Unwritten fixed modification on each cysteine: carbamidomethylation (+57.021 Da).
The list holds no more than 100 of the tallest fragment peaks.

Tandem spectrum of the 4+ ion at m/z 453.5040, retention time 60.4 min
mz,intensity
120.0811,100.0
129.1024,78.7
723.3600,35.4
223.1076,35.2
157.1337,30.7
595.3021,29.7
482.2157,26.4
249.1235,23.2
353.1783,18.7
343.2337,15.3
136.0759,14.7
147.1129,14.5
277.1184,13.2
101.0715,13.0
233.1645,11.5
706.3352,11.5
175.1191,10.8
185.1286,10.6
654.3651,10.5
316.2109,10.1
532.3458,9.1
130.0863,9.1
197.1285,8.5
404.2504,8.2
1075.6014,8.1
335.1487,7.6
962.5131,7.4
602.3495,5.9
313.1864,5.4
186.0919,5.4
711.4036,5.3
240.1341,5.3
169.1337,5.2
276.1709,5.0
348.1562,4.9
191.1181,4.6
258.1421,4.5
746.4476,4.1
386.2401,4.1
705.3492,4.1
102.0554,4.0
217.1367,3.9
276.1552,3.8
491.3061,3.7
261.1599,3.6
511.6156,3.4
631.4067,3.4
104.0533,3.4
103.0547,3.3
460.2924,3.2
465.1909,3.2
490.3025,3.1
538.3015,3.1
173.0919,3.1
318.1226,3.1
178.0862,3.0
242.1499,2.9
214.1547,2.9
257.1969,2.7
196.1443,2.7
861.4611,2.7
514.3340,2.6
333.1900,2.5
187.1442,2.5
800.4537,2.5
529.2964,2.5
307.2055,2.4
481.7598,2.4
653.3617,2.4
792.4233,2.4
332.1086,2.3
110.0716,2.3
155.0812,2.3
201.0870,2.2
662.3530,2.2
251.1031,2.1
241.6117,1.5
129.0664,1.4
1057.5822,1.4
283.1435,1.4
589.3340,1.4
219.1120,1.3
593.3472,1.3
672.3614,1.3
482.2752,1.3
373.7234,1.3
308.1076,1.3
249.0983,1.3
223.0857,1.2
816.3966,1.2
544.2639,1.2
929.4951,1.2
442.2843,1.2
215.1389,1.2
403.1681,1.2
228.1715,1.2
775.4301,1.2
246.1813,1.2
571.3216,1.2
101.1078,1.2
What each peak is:
| m/z | ion |
|---|---|
| 101.1078 | imm(K) |
| 102.0554 | imm(E) |
| 120.0811 | imm(F) |
| 129.1024 | y(1)-H2O |
| 130.0863 | y(1)-NH3 |
| 147.1129 | y(1) |
| 233.1645 | a(2) |
| 258.1421 | y(2)-H2O |
| 261.1599 | b(2) |
| 276.1552 | y(2) |
| 307.2055 | y(5)-H2O++ |
| 316.2109 | y(5)++ |
| 332.1086 | internal TDD |
| 343.2337 | internal KLT |
| 348.1562 | internal FEA |
| 373.7234 | y(6)++ |
| 386.2401 | y(3)-H2O |
| 404.2504 | y(3) |
| 460.2924 | internal AFKL |
| 481.7598 | y(8)++ |
| 490.3025 | internal FKLT |
| 514.3340 | y(4)-H2O |
| 529.2964 | y(9)-H2O++ |
| 532.3458 | y(4) |
| 538.3015 | y(9)++ |
| 593.3472 | y(10)-H2O++ |
| 602.3495 | y(10)++ |
| 631.4067 | y(5) |
| 711.4036 | y(12)++ |
| 746.4476 | y(6) |
| 861.4611 | y(7) |
| 962.5131 | y(8) |
| 1057.5822 | y(9)-H2O |
| 1075.6014 | y(9) |
Rank 1: IFEAFKLTDDVKKEK (confident)
Formula: C84H135N19O25 | Precursor mass error: -0.4 ppm | Matched intensity: 45% | Protein: Splicing factor 3B subunit 2 (SF3B2, Q13435) | Order not fixed by the main ion series: I1-F2, A4-F5

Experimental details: Sample source (organism): Homo sapiens. Recorded for this sample: material: peripheral blood mononuclear cells; treatment: untreated control; extract: nuclear proteins; method: Q Exactive LC-MS/MS. Proteins were digested with trypsin. The fragments were produced by HCD.